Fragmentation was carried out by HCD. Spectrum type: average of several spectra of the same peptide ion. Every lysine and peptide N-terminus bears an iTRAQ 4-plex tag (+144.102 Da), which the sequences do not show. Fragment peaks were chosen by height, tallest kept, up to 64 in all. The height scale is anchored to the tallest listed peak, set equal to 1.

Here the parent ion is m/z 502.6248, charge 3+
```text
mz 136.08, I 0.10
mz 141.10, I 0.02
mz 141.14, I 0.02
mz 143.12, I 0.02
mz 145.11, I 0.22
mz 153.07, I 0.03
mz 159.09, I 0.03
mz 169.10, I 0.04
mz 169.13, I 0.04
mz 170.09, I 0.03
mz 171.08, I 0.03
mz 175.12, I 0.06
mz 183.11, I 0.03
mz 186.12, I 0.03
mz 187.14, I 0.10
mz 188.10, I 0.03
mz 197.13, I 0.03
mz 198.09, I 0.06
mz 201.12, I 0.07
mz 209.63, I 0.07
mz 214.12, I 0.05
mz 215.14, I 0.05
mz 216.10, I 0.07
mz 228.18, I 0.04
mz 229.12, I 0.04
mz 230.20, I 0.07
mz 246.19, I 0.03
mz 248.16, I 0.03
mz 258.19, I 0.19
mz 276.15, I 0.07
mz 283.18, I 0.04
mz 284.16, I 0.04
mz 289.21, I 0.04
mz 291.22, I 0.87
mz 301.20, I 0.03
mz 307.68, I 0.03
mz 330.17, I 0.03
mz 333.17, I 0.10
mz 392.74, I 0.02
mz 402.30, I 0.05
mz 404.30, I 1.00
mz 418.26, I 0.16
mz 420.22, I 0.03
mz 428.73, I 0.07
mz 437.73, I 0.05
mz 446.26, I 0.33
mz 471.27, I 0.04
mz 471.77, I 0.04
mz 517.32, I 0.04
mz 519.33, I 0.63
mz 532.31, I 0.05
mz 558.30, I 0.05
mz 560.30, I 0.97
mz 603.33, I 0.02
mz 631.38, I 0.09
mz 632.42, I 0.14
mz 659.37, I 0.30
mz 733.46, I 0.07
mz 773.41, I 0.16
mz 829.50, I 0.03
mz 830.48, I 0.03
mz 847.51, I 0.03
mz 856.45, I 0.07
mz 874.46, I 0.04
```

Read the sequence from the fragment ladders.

Neutral mass 1504.853 Da (precursor m/z 502.6248, 3+).

The y series goes from the C-terminus, and its starting value is water plus a proton (19.018):
y1 291.22: +272.20 = K(+144.10)
y2 404.30: +113.08 = L/I
y3 519.33: +115.03 = D
y4 632.42: +113.09 = L/I
y5 733.46: +101.04 = T
y6 847.51: +114.05 = N
From the last y ion to the intact peptide (MH+): 658.35 = a stretch that the mass alone does not identify

b ions in order from the N-terminus, measured from a proton (1.007):
b1 276.15: +275.14 = M with the terminal +144.10
b2 333.17: +57.02 = G
b3 446.26: +113.09 = L/I
b4 560.30: +114.04 = N
b5 659.37: +99.07 = V
b6 773.41: +114.04 = N
b7 874.46: +101.05 = T

The spectrum matches MGINVNTLDLK, whose calculated mass is 1504.853 Da. The ladders do not distinguish L from I.

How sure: almost certain, 99%
Identified fragments:
291.22 → y1
404.30 → y2
519.33 → y3
632.42 → y4
733.46 → y5
847.51 → y6
276.15 → b1
333.17 → b2
446.26 → b3
560.30 → b4
659.37 → b5
773.41 → b6
874.46 → b7
829.50 → y6-H2O
830.48 → y6-NH3
856.45 → b7-H2O
248.16 → a1
418.26 → a3
532.31 → a4
631.38 → a5
186.12 → NV-CO internal
187.14 → TL-CO internal
188.10 → NT-CO internal
197.13 → TL-H2O internal
198.09 → NT-H2O internal
201.12 → LD-CO internal
214.12 → NV internal
215.14 → TL internal
216.10 → NT internal
229.12 → LD internal
330.17 → TLD internal
145.11 → intact tag